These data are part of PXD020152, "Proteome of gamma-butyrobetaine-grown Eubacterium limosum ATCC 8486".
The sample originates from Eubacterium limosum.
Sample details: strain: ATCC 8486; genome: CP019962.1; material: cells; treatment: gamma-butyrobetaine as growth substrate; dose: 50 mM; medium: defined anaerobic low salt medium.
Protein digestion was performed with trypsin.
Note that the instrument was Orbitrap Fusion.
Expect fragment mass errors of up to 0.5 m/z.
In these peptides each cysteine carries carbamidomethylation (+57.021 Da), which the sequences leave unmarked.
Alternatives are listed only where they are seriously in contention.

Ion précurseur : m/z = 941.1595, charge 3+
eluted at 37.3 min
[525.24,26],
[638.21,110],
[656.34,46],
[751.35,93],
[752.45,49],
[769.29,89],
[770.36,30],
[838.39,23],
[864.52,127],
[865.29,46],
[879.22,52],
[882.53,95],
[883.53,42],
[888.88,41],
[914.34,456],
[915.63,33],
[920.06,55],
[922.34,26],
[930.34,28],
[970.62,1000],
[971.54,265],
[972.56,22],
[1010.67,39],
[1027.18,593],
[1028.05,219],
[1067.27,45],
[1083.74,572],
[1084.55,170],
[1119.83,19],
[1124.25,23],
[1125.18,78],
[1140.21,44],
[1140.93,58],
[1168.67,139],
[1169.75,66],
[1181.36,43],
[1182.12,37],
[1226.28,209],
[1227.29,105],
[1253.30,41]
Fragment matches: y17²⁺ at 970.62, y18²⁺ +I at 1027.18, y19²⁺ +I at 1083.74, y20²⁺ +L at 1140.21, y21²⁺ +G at 1168.67, y22²⁺ +D at 1226.28, b7 at 656.34, b8 +I at 769.29, b9 +I at 882.53, b6-H2O at 525.24, b7-H2O at 638.21, b8-H2O at 751.35, y15²⁺ or b9-H2O at 864.52, b8-H2O+i at 752.45, b8+i at 770.36, b9+i at 883.53
Plausible peptides:
1) EAGIDGLIIPDLPFEENGEVRPIAEK	very likely
Calculated monoisotopic mass: 2820.4545 Da; Error: +0.8 ppm; Matched intensity: 62%; Cleavages seen: 6 of 25; Source protein: Tryptophan synthase alpha chain (trpA, A0A6N3G8R3); Taxon: Eubacterium limosum; Observed mass: 2820.457 Da; Order taken from the database: E1-I4, P10-K26